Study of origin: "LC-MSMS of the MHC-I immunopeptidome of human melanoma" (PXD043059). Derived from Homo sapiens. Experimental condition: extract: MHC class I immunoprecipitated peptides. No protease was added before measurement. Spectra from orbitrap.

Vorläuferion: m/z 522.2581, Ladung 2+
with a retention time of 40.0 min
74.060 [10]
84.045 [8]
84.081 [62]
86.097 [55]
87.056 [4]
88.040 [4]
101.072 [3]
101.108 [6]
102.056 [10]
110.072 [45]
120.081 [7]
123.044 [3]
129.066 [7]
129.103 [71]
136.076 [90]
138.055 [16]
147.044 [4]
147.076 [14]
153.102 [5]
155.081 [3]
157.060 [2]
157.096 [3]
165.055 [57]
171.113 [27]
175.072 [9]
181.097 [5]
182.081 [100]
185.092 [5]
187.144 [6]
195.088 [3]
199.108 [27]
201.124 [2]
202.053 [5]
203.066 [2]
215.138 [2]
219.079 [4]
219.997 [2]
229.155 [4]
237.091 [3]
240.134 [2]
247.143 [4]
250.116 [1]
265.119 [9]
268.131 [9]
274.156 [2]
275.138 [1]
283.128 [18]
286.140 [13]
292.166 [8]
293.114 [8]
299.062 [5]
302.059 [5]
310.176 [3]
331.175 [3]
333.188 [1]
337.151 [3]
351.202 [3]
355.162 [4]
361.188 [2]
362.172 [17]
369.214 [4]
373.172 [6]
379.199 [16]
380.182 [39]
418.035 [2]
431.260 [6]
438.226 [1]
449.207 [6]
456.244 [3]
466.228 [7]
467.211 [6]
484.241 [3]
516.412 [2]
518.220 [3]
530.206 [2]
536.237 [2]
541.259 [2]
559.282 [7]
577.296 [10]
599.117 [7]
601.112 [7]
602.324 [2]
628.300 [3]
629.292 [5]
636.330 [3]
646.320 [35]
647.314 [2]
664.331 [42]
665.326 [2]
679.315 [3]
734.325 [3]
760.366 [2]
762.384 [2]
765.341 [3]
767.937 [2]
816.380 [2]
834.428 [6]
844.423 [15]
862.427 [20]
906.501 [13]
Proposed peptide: KYSPTSPTY [99%]
Modified residues: none
Formula: C48H70N10O16
Monoisotopic mass: 1042.4971 Da
Precursor error: +4.3 ppm
Bonds covered: 6 of 8
Protein match: DNA-directed RNA polymerase II subunit RPB1 (POLR2A, P24928)
Species: Homo sapiens
Observed mass: 1042.502 Da
Assigned peaks:
mz,ion
74.060,Imm-T
84.081,Imm-K-NH3
101.108,a1
136.076,Imm-Y
157.096,int(SP-CO)
171.113,int(PT-CO)
181.097,int(PT-H2O)
182.081,y1
185.092,int(SP)
199.108,int(PT)
265.119,y2-H2O
268.131,int(SPT-H2O)
274.156,b2-H2O
275.138,b2-NH3
283.128,y2
286.140,int(SPT)
292.166,b2
351.202,a3
361.188,b3-H2O
362.172,b3-NH3
373.172,int(SPTS)
379.199,b3
380.182,y3
449.207,y4-H2O
467.211,y4
484.241,int(PTSPT)
559.282,b5-H2O
577.296,b5
646.320,b6-H2O
647.314,b6-NH3
664.331,b6
665.326,y6
734.325,y7-H2O
844.423,b8-H2O
862.427,b8